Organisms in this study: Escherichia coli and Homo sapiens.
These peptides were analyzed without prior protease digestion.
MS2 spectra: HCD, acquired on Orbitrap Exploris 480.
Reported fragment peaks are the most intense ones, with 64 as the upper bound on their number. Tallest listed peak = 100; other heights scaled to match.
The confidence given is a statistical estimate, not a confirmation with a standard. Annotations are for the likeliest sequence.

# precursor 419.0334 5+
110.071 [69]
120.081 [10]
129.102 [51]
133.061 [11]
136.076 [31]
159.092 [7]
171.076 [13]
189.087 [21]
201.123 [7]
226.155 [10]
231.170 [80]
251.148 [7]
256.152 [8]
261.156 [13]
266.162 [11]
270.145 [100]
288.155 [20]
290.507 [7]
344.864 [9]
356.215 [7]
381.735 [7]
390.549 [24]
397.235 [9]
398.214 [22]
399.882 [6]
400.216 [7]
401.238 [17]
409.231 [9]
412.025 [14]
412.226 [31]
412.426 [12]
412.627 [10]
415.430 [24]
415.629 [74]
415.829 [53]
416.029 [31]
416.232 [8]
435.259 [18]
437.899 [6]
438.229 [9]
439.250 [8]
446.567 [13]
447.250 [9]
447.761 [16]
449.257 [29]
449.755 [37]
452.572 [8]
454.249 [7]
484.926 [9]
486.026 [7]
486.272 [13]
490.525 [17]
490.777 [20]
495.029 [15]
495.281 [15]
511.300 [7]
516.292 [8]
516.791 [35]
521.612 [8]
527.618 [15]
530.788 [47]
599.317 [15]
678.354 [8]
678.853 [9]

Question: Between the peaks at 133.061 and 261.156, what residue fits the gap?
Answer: The difference is 128.095, which corresponds to lysine (K), residue mass 128.095.

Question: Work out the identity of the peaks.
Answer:
133.061 → y1 +N
261.156 → y2 +K
398.214 → y3 +H
511.300 → y4 +L
256.152 → y4^2+
397.235 → y7^2+ +GPK
447.761 → y8^2+ +T
516.292 → y9^2+ +H
356.215 → b6^2+
449.257 → b7^2+ +W
530.788 → b8^2+ +Y
599.317 → b9^2+ +H
399.882 → b9^3+
678.354 → b11^2+ +TG
452.572 → b11^3+
484.926 → b12^3+ +P
527.618 → b13^3+ +K
439.250 → y8-NH3^2+
415.430 → parent-H2O^5+
415.629 → parent-NH3^5+
110.071 → imm H
136.076 → imm Y
159.092 → imm W
400.216 → b9^3+ isotope
415.829 → parent-NH3^5+ isotope
416.029 → parent-NH3^5+ 2nd isotope
416.232 → parent-NH3^5+ 3rd isotope
678.853 → b11^2+ isotope

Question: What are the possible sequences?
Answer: {"RERIVGWYHTGPKLHKN": "confident"}

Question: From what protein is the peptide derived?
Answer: 26S proteasome non-ATPase regulatory subunit 7 (PSMD7, P51665, Homo sapiens), residues 88 to 104.

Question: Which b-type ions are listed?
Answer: b6, b7, b8, b9, b11, b12 and b13.

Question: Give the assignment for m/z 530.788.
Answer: The ion at m/z 530.788 is b8^2+, corresponding to the first 8 residues (RERIVGWY), charge 2+.